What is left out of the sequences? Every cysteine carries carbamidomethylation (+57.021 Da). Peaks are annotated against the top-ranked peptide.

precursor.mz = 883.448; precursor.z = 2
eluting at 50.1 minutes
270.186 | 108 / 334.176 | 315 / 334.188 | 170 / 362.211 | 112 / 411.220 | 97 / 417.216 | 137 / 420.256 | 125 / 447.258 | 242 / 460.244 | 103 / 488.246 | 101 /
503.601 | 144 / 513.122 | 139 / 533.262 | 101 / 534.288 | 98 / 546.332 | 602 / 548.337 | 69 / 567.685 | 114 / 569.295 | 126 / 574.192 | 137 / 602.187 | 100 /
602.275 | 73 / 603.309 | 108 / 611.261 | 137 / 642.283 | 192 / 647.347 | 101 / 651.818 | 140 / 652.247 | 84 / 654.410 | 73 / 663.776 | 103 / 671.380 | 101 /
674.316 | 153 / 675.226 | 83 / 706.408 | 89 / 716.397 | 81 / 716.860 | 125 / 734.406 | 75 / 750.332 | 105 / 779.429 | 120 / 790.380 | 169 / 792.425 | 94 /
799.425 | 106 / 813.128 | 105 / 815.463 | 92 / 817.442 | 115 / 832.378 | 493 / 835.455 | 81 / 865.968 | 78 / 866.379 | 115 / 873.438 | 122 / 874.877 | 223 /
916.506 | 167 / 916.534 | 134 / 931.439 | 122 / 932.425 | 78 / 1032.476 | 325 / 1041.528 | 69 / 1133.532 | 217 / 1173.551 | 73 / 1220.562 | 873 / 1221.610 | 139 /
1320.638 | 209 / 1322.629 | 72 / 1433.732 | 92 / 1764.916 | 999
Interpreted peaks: y5+ 602.275; y7+ 832.378; y8+ 931.439; y9+ 1032.476; y10+ 1133.532; y11+ 1220.562; y13++ 716.860; b3+ 334.176; b4+ 447.258; b5+ 546.332; b7+ 734.406; b8+ 835.455; b7-H2O+ 716.397; b8-H2O+ 817.442; b9-H2O+ 916.506; a7+ 706.408
Proposed peptide: YVAIVSTTVETNDPEK (secure)
Chemical formula: C77H124N18O29; Calculated monoisotopic mass: 1764.8782 Da; Share of listed intensity explained: 38%; Source protein: Rab GDP dissociation inhibitor (gdi2, A0A8D0A0M6); Location: 340-355; Neutral mass: 1764.881 Da; Residues whose order the peaks leave open: Y1-A3, E10-T11, N12-K16

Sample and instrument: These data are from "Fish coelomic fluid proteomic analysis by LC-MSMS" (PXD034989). The sample was digested using trypsin. The mass spectrometer used for acquisition was timsTOF Pro.